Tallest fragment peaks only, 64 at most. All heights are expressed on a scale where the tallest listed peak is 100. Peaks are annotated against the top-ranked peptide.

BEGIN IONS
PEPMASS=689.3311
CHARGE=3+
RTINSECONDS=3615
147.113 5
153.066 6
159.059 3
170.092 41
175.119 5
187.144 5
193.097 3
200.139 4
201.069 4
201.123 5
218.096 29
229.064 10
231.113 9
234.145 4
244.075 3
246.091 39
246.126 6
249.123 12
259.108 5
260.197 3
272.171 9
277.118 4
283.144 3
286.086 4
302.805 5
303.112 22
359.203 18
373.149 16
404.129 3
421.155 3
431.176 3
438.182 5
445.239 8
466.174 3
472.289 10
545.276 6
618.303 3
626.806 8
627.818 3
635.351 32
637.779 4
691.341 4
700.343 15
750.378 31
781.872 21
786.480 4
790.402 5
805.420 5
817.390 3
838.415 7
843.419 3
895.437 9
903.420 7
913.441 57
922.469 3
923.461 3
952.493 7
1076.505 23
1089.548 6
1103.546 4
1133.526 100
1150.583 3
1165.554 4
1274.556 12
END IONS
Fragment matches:
147.113  y1
234.145  y2
246.126  y4(2+)
805.420  y7
952.493  y8
1089.548  y9
545.276  y9(2+)
626.806  y10(2+)
700.343  y11(2+)
781.872  y12(2+)
838.415  y13(2+)
895.437  y14(2+)
277.118  b2
691.341  y11-H2O(2+)
259.108  b2-H2O
373.149  b3-H2O
249.123  a2
Rank 1: EFNLYFYHFSRAEQSK, probability 99%
Elemental formula: C97H132N24O27
Precursor mass error: +1.0 ppm
Bond coverage: 11 of 15
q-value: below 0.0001
Species: Mus musculus
Order not fixed by the main ion series: E1-F2, S10-A12, E13-Q14
Another precursor seems to contribute: NMGYYDYISPR, 2+, precursor 689.81. Ions: y1 175.119, b2 246.091, y2 272.171, b3 303.112, y3 359.203, b4 466.174, y4 472.289, y5 635.351, y6 750.378, y7 913.441, y8 1076.505, y9 1133.526

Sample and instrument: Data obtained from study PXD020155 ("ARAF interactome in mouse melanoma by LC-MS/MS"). This one is from Mus musculus. Recorded for this sample: strain: NRAS-mutated mouse melanoma cells; material: cultured melanoma cells; medium: HAM F-12 with 10% fetal bovine serum; extract: anti-ARAF immunoprecipitation, on-bead tryptic digest. Enzyme: trypsin. The instrument was Q Exactive HF-X, and the fragmentation method was HCD.